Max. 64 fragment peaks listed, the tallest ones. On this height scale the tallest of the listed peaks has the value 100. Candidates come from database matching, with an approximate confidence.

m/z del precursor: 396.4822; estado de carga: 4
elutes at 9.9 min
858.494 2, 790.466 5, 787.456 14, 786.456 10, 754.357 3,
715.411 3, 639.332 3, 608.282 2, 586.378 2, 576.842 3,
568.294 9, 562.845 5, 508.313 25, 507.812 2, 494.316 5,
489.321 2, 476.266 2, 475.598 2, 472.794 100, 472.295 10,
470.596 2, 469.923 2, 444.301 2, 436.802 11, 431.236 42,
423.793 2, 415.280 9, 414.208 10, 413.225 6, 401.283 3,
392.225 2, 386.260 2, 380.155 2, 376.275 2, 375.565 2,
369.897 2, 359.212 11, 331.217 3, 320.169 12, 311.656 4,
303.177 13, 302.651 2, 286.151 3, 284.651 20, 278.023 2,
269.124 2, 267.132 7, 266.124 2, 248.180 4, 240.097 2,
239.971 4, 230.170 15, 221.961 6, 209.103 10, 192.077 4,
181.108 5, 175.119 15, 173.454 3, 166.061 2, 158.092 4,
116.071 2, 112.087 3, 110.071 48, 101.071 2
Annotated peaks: imm. Q (101.07), imm. H (110.07), imm. R-NH3 (112.09), y1-NH3 (158.09), y1 (175.12), int. AH-CO (181.11), int. AH (209.10), tag ion (230.17), int. HQ (266.12), y4(2+) (284.65), y2-NH3 (286.15), y2 (303.18), y5-NH3(2+) (311.66), y5(2+) (320.17), a1 (331.22), b1 (359.21), precursor-NH3(4+) (392.23), y3-H2O (413.23), y3-NH3 (414.21), b3(2+) (415.28), y3 (431.24), a2 (444.30), b2 (472.30), b4(2+) (472.79), b5(2+) (508.31), y4 (568.29), b6(2+) (576.84), int. LK[TMT6plex]D (586.38), y5 (639.33), y6 (754.36)
Potential peptides:
#1 [TMT6plex]-ELK[TMT6plex]DAHQQR	near certain, 99%
Mods: a TMT 6/10/11-plex tag on the N-terminus and a TMT 6/10/11-plex tag on K3; Elemental formula: C62[13C]8H117N19[15N]2O20; Precursor error: +0.3 ppm; Taxon: Homo sapiens

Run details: The sample comes from Homo sapiens. Sample details: material: sperm from semen; clinical group: normal. Proteolysis was carried out with trypsin. Peptides were fragmented with HCD and the spectra were recorded on Orbitrap Fusion.